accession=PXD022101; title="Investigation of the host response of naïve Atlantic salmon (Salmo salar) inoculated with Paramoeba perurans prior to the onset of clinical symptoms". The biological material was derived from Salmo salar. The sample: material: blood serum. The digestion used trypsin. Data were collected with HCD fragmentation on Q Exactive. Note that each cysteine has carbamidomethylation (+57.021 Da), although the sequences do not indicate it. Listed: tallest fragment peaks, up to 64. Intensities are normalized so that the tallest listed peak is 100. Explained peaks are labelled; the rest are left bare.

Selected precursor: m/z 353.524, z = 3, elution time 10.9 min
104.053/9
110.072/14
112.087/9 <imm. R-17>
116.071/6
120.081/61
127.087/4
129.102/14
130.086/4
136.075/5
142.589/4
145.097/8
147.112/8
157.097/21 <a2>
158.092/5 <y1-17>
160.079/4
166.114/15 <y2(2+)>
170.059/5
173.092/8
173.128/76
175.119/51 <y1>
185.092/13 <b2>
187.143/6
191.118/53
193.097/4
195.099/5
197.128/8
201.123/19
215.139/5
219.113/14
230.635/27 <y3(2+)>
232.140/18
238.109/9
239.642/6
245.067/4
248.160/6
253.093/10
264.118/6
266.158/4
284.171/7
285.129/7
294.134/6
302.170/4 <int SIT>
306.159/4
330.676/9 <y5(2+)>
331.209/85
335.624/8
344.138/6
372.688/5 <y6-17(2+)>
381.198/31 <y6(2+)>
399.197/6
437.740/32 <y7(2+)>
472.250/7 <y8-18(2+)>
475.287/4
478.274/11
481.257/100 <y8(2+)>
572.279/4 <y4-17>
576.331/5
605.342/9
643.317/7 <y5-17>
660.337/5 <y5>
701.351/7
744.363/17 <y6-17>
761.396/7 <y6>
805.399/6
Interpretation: PSITAEERR
Est. probability: 99%
Modified residues: none; Elemental formula: C43H75N15O16; Bonds covered: 7 of 8; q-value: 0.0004; Termini: one end was not made by the enzyme